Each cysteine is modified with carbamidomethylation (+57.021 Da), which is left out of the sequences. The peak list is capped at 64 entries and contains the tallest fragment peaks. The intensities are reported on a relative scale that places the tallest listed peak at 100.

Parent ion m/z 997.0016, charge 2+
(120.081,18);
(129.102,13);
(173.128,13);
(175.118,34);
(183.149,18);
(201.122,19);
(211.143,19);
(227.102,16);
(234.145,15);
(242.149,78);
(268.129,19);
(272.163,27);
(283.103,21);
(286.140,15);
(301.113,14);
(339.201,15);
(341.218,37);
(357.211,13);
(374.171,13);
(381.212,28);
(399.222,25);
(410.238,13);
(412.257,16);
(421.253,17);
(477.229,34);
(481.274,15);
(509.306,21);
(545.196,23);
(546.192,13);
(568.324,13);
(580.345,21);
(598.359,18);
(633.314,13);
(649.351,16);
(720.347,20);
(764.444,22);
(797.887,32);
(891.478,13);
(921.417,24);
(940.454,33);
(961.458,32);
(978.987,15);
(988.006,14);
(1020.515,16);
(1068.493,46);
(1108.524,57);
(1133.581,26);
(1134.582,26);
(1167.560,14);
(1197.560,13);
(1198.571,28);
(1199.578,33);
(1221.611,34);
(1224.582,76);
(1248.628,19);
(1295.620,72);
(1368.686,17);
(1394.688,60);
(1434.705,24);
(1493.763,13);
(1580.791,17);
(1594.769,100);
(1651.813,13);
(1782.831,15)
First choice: LPSTPEFLFTEEEAVQR
Match probability: 0.99
Calculated mass: 1991.9840 Da
Mass error: +2.3 ppm
Bonds covered: 9 of 16
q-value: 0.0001
Fragment ions:
(120.081,18) "imm F";
(129.102,13) "?";
(173.128,13) "?";
(175.118,34) "y1";
(183.149,18) "a2";
(201.122,19) "?";
(211.143,19) "b2";
(227.102,16) "?";
(234.145,15) "?";
(242.149,78) "?";
(268.129,19) "int PST-H2O";
(272.163,27) "?";
(283.103,21) "?";
(286.140,15) "int PST";
(301.113,14) "?";
(339.201,15) "?";
(341.218,37) "?";
(357.211,13) "?";
(374.171,13) "int PEF";
(381.212,28) "b4-H2O";
(399.222,25) "b4";
(410.238,13) "?";
(412.257,16) "?";
(421.253,17) "?";
(477.229,34) "?";
(481.274,15) "?";
(509.306,21) "?";
(545.196,23) "?";
(546.192,13) "?";
(568.324,13) "?";
(580.345,21) "?";
(598.359,18) "?";
(633.314,13) "?";
(649.351,16) "?";
(720.347,20) "?";
(764.444,22) "?";
(797.887,32) "y13++";
(891.478,13) "?";
(921.417,24) "?";
(940.454,33) "y16++";
(961.458,32) "y8";
(978.987,15) "?";
(988.006,14) "?";
(1020.515,16) "?";
(1068.493,46) "?";
(1108.524,57) "y9";
(1133.581,26) "b10";
(1134.582,26) "b10 iso1";
(1167.560,14) "?";
(1197.560,13) "?";
(1198.571,28) "?";
(1199.578,33) "?";
(1221.611,34) "y10";
(1224.582,76) "?";
(1248.628,19) "?";
(1295.620,72) "?";
(1368.686,17) "y11";
(1394.688,60) "?";
(1434.705,24) "?";
(1493.763,13) "?";
(1580.791,17) "?";
(1594.769,100) "y13";
(1651.813,13) "?";
(1782.831,15) "?"
Another precursor seems to contribute: IQVASVVAGVFSNSGVSENK [z=2] - b2 242.15, b3 341.22, b4 412.26, y4 477.23, y6 633.31, y7 720.35, y10 1068.49, y11 1167.56, y12 1224.58, y13 1295.62, y14 1394.69, y15 1493.76, y16 1580.79, y17 1651.81

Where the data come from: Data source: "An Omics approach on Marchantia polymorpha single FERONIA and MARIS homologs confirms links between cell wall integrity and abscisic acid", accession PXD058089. organism=Marchantia polymorpha. Sample details: run type: fraction series; material: thallus with rhizoids; pooled conditions: Tak-1, Tak-2, Mpfer-1, Mpmri-1; extract: strong cation exchange fractionation; fraction: SCX fraction 7. The protease used was trypsin. MS2 spectra: HCD, acquired on Q Exactive Plus.